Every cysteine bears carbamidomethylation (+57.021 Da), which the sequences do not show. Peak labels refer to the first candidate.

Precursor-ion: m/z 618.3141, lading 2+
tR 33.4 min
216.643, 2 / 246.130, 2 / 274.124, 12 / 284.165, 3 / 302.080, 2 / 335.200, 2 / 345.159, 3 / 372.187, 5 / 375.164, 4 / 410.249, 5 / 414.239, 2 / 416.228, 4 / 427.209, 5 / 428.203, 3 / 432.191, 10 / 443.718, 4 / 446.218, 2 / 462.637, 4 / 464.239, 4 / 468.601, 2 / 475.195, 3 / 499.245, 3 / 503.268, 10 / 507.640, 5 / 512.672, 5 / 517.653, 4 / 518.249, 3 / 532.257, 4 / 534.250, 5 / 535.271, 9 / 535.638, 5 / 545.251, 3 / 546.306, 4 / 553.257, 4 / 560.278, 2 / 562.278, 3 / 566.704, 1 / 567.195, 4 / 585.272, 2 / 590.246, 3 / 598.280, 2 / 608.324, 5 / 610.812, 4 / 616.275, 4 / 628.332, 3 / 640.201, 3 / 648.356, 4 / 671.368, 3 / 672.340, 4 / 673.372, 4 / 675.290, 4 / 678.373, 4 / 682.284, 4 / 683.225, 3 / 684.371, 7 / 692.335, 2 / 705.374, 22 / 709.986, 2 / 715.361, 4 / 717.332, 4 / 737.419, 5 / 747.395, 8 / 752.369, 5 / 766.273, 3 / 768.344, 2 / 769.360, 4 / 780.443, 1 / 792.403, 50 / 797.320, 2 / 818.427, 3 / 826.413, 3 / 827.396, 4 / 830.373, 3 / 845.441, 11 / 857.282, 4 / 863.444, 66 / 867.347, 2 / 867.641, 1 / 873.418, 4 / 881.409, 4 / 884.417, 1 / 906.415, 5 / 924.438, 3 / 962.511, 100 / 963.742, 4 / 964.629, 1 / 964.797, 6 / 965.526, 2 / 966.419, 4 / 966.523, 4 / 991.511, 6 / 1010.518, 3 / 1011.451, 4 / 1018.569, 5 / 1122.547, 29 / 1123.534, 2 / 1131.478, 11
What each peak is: 464.239 y4, 535.271 y5, 648.356 y6, 705.374 y7, 792.403 y8, 863.444 y9, 962.511 y10, 1122.547 y11, 274.124 b2, 446.218 y4-H2O, 518.249 y5-NH3, 845.441 y9-H2O, 553.257 y11-NH3^2, 246.130 a2
Candidates:
  LCVASGIAESTK	high
Mods: only the fixed ones | Elemental formula: C51H90N14O19S | Calculated mass: 1234.6227 Da | Mass error: -7.4 ppm | Explained intensity: 50% | Cleavages seen: 8 of 11 | Measured neutral mass: 1234.614 Da | Stretches of unproven order: E9-K12

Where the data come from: The proteins had been digested by trypsin. Tandem mass spectra were obtained on timsTOF Pro.